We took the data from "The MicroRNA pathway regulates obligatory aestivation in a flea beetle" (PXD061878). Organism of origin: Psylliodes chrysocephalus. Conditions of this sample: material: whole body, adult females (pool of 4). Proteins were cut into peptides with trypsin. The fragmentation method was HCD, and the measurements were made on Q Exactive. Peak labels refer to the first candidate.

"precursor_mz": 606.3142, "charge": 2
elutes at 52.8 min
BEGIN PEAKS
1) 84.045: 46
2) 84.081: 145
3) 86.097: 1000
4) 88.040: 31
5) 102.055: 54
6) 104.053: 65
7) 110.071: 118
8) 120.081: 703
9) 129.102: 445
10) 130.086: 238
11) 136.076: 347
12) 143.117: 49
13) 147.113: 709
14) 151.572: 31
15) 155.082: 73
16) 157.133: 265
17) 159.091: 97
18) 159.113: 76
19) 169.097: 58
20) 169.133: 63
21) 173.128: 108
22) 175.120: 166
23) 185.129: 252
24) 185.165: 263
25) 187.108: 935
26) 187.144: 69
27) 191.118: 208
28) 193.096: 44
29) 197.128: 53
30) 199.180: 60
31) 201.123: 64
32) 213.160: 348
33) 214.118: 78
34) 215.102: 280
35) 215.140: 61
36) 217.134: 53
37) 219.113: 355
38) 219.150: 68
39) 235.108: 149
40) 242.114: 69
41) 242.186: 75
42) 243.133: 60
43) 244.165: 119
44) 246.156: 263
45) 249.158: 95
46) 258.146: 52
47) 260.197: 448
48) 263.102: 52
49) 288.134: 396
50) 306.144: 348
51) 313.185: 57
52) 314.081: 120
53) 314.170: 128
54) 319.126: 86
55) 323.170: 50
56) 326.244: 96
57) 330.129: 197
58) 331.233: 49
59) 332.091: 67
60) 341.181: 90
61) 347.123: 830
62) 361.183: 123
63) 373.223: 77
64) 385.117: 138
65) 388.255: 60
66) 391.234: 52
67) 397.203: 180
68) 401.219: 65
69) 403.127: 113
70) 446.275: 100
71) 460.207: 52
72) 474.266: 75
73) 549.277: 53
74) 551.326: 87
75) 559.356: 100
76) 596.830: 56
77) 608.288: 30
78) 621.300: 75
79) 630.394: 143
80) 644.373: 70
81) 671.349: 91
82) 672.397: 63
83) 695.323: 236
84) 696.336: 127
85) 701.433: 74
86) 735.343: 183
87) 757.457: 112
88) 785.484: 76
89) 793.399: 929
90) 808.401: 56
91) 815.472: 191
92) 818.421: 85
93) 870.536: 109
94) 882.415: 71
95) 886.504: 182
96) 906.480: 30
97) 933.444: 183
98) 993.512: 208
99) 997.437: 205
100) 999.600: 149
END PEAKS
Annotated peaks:
m/z 175.120: y1
m/z 549.277: y5
m/z 793.399: y7
m/z 397.203: y7(2+)
m/z 906.480: y8
m/z 993.512: y9
m/z 219.113: b2
m/z 306.144: b3
m/z 288.134: b3-H2O
m/z 401.219: b4-H2O
m/z 191.118: a2
m/z 86.097: imm. L/I
m/z 120.081: imm. F
m/z 136.076: imm. Y
Leading candidate: FASLPFGYGPR 0.99
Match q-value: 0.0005
From protein: Cytochrome P450 (PSYICH_LOCUS8251, A0A9P0CSM1)
Location: 391-401
Residues whose order the peaks leave open: F1-A2, P5-F6, G7-P10
Likely also present: VLLANAAISALR [z=2] - b2 213.160, b3 326.244, y4 446.275, y5 559.356, y6 630.394, y7 701.433, y8 815.472, y9 886.504